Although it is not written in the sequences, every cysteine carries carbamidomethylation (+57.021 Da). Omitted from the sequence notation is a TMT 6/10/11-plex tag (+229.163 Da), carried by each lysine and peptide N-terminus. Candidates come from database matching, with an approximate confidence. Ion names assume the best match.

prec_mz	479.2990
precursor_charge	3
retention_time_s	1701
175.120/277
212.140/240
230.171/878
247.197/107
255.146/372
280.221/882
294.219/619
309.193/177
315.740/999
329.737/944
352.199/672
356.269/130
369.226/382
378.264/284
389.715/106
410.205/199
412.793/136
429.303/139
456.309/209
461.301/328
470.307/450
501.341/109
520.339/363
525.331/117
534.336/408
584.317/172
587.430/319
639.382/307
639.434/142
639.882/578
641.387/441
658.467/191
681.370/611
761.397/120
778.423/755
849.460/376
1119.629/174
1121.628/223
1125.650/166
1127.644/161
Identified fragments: 175.12 is y1 | 369.23 is y3 | 584.32 is y5 | 681.37 is y6 | 778.42 is y7 | 389.72 is y7^2 | 849.46 is y8 | 587.43 is b1 | 294.22 is b1^2 | 658.47 is b2 | 329.74 is b2^2 | 378.26 is b3^2 | 470.31 is b5^2 | 534.34 is b6^2 | 255.15 is y2-NH3 | 352.20 is y3-NH3 | 761.40 is y7-NH3 | 461.30 is b5-H2O^2 | 525.33 is b6-H2O^2 | 410.21 is internal PPSQ | 230.17 is intact tag
Proposed peptide: KAPPSQPPR [99%]
PTMs: only the fixed ones
Theoretical neutral mass: 1434.8713 Da
Precursor error: +2.7 ppm
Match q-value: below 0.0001
Protein: Contactin-1 (Cntn1, P12960)
Location: 904-912
Species: Mus musculus

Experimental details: Sample from Mus musculus. Sample details: material: spinal cord, Triton X-100 insoluble fraction; extract: 0.5% Triton X-100 insoluble fraction. Protease for the digest: trypsin. What were the spectra measured on? Orbitrap Fusion Lumos.